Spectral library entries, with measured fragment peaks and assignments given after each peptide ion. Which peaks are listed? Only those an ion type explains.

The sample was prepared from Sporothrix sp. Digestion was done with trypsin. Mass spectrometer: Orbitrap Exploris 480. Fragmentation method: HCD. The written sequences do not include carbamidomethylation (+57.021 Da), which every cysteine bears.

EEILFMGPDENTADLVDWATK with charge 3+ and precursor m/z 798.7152
```
120.08:1.000 "Imm-F"
129.10:0.448 "y1-H2O"
130.09:0.216 "y1-NH3"
147.11:0.532 "y1"
155.08:0.248 "internal GP"
159.09:0.272 "Imm-W"
201.12:0.301 "internal DL-CO"
213.09:0.319 "internal PD"
229.12:0.196 "internal DL"
231.10:0.191 "a2"
241.08:0.174 "b2-H2O"
248.16:0.406 "y2"
259.09:0.883 "b2"
261.16:0.198 "internal LF"
270.11:0.294 "internal GPD"
319.20:0.255 "y3"
354.17:0.334 "b3-H2O"
360.19:0.543 "y6(2+)"
372.18:0.496 "b3"
467.25:0.226 "b4-H2O"
485.27:0.167 "b4"
505.28:0.357 "y4"
620.30:0.433 "y5"
719.38:0.390 "y6"
832.46:0.279 "y7"
947.48:0.674 "y8"
1018.52:0.441 "y9"
1119.58:0.161 "y10"
```
Assignment confidence: confident

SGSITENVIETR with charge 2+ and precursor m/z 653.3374
```
145.06:0.162 "b2"
175.12:0.568 "y1"
214.08:0.183 "b3-H2O"
232.09:0.334 "b3"
276.17:0.225 "y2"
405.21:0.130 "y3"
518.30:0.233 "y4"
731.41:0.290 "y6"
860.45:0.426 "y7"
961.50:1.000 "y8"
```
Assignment confidence: confident

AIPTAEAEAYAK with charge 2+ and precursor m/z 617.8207
```
129.10:0.281 "y1-H2O"
130.09:0.122 "y1-NH3"
136.08:0.151 "Imm-Y"
145.10:0.051 "internal TA-CO"
147.11:0.274 "y1"
155.08:0.079 "internal TA-H2O"
157.13:1.000 "a2"
171.11:0.705 "internal PT-CO"
173.09:0.087 "internal TA"
181.10:0.181 "internal PT-H2O"
185.13:0.181 "b2"
199.11:0.480 "internal PT"
201.09:0.060 "internal AE"
218.15:0.197 "y2"
252.13:0.191 "internal PTA-H2O"
270.15:0.075 "internal PTA"
272.12:0.108 "internal AEA"
391.19:0.047 "y7(2+)"
399.19:0.126 "internal PTAE"
435.19:0.054 "internal AEAY"
452.25:0.149 "y4"
470.22:0.090 "internal PTAEA"
516.75:0.054 "y10-H2O(2+)"
525.76:0.960 "y10(2+)"
581.29:0.119 "y5"
599.26:0.146 "internal PTAEAE"
652.33:0.306 "y6"
781.37:0.357 "y7"
852.41:0.946 "y8"
953.46:0.934 "y9"
1050.51:0.520 "y10"
```
Assignment confidence: confident

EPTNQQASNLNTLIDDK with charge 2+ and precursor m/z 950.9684
```
129.10:1.000 "y1-H2O"
147.11:0.525 "y1"
199.11:0.305 "a2"
244.13:0.776 "y2-H2O"
262.14:0.660 "y2"
329.18:0.297 "internal LNT"
377.17:0.719 "y3"
424.18:0.305 "b4-H2O"
441.21:0.379 "internal PTNQ"
490.25:0.557 "y4"
552.24:0.609 "b5-H2O"
603.33:0.209 "y5"
680.31:0.240 "b6-H2O"
704.37:0.365 "y6"
751.35:0.227 "b7-H2O"
818.43:0.548 "y7"
886.45:0.282 "y16(2+)"
942.46:0.231 "prec-NH3(2+)"
1132.58:0.670 "y10"
1203.64:0.745 "y11"
1331.67:0.218 "y12"
```
Assignment confidence: confident